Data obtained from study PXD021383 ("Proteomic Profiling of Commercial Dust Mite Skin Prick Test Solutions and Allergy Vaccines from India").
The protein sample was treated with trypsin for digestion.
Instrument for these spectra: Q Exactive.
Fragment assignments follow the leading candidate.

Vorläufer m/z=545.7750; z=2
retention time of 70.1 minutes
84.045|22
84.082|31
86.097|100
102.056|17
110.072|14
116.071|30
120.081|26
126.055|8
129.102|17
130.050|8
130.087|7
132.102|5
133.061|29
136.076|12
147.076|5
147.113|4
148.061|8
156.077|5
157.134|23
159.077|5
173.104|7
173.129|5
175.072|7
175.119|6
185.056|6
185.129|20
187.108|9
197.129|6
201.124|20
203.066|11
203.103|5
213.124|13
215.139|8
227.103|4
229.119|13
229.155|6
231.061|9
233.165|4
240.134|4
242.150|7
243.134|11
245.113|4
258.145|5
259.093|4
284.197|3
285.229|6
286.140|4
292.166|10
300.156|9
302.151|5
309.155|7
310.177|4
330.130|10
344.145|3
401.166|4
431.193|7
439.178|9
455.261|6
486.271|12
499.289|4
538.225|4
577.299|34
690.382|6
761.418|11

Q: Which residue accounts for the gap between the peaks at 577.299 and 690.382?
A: The distance between the peaks is 113.083, which fits the residue mass of leucine or isoleucine (L/I), 113.084.

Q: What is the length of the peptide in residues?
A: The peptide has 10 residues.

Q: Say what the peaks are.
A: 84.045 = imm(E-H2O), 84.082 = imm(K-NH3), 86.097 = imm(L/I), 102.056 = imm(E), 120.081 = imm(F), 129.102 = y1-H2O, 130.087 = y1-NH3, 147.113 = y1, 203.066 = a2, 231.061 = b2, 258.145 = y2-H2O, 284.197 = internal VAL, 286.140 = internal DVA, 302.151 = internal PGF, 330.130 = b3, 401.166 = b4, 431.193 = internal PGFE, 577.299 = y5, 690.382 = y6, 761.418 = y7

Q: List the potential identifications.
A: DDVALPGFEK
Match probability: 0.99

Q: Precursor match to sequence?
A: The mass error is +1.1 ppm, as the calculated m/z is 545.7744.

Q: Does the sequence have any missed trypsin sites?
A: No missed cleavages.

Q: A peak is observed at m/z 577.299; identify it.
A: The signal at m/z 577.299 is annotated y5: the last 5 residues (PGFEK), charge 1+.